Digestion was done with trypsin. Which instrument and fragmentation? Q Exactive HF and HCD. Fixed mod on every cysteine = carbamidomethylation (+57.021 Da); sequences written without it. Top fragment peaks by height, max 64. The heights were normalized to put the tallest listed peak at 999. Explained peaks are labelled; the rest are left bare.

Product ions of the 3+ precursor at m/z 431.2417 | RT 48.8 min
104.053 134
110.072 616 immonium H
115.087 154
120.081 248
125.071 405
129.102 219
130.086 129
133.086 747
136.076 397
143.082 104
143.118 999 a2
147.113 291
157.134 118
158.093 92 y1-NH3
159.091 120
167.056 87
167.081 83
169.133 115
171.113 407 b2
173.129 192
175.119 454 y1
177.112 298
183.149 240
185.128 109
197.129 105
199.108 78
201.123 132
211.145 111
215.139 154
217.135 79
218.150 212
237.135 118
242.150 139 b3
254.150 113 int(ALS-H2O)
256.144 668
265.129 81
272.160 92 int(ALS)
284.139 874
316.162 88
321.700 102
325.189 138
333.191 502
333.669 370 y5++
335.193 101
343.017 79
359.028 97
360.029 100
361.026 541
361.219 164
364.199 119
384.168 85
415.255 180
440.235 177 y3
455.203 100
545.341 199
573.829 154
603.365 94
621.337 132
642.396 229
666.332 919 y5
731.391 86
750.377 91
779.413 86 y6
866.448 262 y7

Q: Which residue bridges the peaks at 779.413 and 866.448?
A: The gap amounts to 87.035; the matching residue is serine (S) at residue mass 87.032.

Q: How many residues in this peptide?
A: The peptide has 12 residues.

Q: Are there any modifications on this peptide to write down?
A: The answer is no.

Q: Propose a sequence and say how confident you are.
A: GLAALSLPEHQR
Certainty: high